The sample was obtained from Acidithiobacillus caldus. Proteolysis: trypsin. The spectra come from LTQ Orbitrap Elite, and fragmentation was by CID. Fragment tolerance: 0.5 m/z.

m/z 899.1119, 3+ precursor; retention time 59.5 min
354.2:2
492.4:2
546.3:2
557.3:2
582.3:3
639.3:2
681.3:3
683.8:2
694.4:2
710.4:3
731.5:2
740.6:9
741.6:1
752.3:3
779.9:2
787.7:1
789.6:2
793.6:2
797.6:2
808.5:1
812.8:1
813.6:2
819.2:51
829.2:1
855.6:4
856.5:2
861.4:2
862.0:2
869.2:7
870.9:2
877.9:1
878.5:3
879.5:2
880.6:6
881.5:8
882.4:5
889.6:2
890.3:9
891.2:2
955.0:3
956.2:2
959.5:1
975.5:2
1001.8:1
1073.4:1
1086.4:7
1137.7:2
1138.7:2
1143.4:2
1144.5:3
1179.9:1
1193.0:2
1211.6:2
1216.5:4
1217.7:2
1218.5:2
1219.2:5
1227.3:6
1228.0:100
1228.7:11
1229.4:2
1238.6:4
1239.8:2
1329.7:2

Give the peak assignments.
y6: 694.4
y14-H2O²⁺: 731.5
y14²⁺: 740.6
y24³⁺: 819.2
y17²⁺: 869.2
y8: 878.5
y8 M+1: 879.5
y19²⁺: 955.0
b12: 1216.5
y24²⁺: 1228.0
y12: 1238.6
y12 M+1: 1239.8

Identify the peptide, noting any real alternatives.
1. LKPADFDGDAADLKTGSDALAAFEEK	0.99

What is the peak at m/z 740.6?
The signal at m/z 740.6 is annotated y14²⁺: the last 14 residues (LKTGSDALAAFEEK), charge 2+.

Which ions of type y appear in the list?
y6, y8, y12, y14, y17, y19 and y24.

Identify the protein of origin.
Glycine cleavage system H protein (gcvH, A0A1E7YQA6), residues 98 to 123.

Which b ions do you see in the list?
b12.